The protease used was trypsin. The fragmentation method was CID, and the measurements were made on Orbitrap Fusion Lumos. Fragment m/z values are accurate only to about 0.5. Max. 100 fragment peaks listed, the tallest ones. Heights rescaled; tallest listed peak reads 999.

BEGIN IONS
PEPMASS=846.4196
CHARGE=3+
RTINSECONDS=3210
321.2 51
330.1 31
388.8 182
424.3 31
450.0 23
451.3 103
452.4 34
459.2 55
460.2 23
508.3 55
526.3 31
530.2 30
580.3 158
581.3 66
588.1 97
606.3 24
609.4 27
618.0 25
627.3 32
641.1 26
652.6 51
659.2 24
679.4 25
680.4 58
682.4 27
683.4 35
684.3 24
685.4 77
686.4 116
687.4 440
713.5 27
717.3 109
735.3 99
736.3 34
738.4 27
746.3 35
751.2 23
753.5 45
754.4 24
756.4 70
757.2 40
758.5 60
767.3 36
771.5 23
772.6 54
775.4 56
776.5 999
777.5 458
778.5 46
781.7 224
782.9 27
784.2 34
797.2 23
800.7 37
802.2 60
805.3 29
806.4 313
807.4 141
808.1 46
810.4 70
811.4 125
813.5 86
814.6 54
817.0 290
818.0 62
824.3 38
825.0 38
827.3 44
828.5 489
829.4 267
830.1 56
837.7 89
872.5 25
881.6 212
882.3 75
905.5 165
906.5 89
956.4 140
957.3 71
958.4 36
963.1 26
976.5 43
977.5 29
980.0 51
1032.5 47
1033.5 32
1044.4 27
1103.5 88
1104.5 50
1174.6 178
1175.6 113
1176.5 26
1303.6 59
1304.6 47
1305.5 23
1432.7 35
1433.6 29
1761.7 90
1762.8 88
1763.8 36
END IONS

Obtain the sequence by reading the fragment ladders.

The precursor at m/z 846.4196 with charge 3+ has a neutral mass of 2536.237 Da.

The y series is read from the C-terminus and starts from water plus a proton (19.018):
y1 451.3: +432.3 = K(+304.21)
y2 580.3: +129.0 = E
y3 679.4: +99.1 = V
y4 776.5: +97.1 = P
y5 905.5: +129.0 = E
y6 976.5: +71.0 = A
From the last y ion to the intact peptide (MH+): 1560.7 = a gap that this step does not resolve

Series: b; read from: N-terminus; start: a proton (1.007):
b(n) 606.3: +605.3 = a gap, perhaps D + W, after taking off the terminal +304.21
b(n) 735.3: +129.0 = E
b(n) 806.4: +71.1 = A
b(n) 1032.5: +226.1 = a gap, perhaps E + P, or L/I + L/I
b(n) 1103.5: +71.0 = A
b(n) 1174.6: +71.1 = A
b(n) 1303.6: +129.0 = E
b(n) 1432.7: +129.1 = E
b(n) 1761.7: +329.0 = a gap that this step does not resolve

Joining the ladders at b 1432.7 and y 976.5: 129.1 = E

That gives <gap 605.3>EA<gap 226.1>AAEEEAEPVEK(+304.21); these steps do not settle the rest.

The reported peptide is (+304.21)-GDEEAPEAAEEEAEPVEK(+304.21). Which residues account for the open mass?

The gap of 605.3 is (+304.21)-GDE, calculated 605.298.
The gap of 226.1 is PE, calculated 226.095.
Its calculated mass is 2536.231 Da, and the precursor gives 2536.237.

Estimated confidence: confident
Explained peaks: y4^2 = 388.8; y1 = 451.3; y1 iso1 = 452.4; b2-H2O = 459.2; b2-H2O iso1 = 460.2; y2 = 580.3; y2 iso1 = 581.3; b9^2 = 588.1; b3 = 606.3; y3 = 679.4; y9^2 = 682.4; b4 = 735.3; b4 iso1 = 736.3; y11^2 = 753.5; y4-H2O = 758.5; y4 = 776.5; y4 iso1 = 777.5; b12^2 = 781.7; b5 = 806.4; b5 iso1 = 807.4; b13^2 = 817.0; b14^2 = 881.6; y5 = 905.5; y5 iso1 = 906.5; y6 = 976.5; y6 iso1 = 977.5; b7 = 1032.5; b7 iso1 = 1033.5; b8 = 1103.5; b8 iso1 = 1104.5; b9 = 1174.6; b9 iso1 = 1175.6; b10 = 1303.6; b10 iso1 = 1304.6; b11 = 1432.7; b11 iso1 = 1433.6; b14 = 1761.7; b14 iso1 = 1762.8